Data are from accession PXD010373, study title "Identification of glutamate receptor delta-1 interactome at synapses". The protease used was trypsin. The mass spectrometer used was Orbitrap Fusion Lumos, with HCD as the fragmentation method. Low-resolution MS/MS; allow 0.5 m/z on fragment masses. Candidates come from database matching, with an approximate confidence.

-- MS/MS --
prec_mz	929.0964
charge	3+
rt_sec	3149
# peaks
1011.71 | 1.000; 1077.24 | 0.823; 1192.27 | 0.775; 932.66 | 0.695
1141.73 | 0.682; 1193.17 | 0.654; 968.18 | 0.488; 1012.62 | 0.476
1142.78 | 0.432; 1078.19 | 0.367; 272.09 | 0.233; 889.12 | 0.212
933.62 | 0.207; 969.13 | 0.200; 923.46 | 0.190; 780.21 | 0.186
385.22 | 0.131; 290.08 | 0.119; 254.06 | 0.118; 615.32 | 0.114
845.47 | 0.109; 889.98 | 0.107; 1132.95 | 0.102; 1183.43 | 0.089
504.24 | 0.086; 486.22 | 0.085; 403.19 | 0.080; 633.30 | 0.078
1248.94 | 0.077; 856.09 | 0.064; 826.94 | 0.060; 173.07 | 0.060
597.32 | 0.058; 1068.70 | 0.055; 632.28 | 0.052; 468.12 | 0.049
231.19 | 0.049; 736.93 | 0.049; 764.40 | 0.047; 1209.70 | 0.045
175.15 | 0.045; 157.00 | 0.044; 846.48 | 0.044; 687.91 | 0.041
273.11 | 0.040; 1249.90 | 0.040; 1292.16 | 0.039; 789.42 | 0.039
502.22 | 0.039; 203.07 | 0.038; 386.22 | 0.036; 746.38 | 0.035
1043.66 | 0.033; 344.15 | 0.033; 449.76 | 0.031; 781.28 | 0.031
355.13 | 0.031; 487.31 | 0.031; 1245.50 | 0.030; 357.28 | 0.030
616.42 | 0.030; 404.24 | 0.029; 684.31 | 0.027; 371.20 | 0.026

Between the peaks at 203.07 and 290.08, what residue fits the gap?
The two peaks differ by 87.01; this matches serine (S), residue mass 87.03.

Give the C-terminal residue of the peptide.
Arginine, i.e. R.

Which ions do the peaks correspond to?
- y(2), 272.09
- y(9)^2, 449.76
- y(17)^2, 780.21
- y(18)^2, 845.47
- y(19)^2, 889.12
- y(20)^2, 932.66
- y(21)^2, 968.18
- y(22)^2, 1011.71
- y(23)^2, 1077.24
- y(24)^2, 1141.73
- y(25)^2, 1192.27
- y(27)^2, 1292.16
- b(2), 203.07
- b(3), 290.08
- b(4), 403.19
- b(5), 504.24
- b(6), 633.30
- b(7), 764.40
- y(1)-H2O, 157.00
- y(2)-H2O, 254.06
- b(4)-H2O, 385.22
- b(5)-H2O, 486.22
- b(6)-H2O, 615.32
- b(7)-H2O, 746.38
- y(24)-NH3^2 or y(24)-H2O^2, 1132.95
- y(25)-H2O^2 or y(25)-NH3^2, 1183.43
- b(4)-H2O iso1, 386.22
- b(4) iso1, 404.24
- b(5)-H2O iso1, 487.31
- b(6)-H2O iso1, 616.42

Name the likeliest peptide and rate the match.
DSSLTEMSASSMSSAGSTVASAGPSARPR (99%)

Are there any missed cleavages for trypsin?
Missed cleavages: none.

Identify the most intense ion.
At m/z 1011.71: y(22)^2, corresponding to the last 22 residues (SASSMSSAGSTVASAGPSARPR), charge 2+.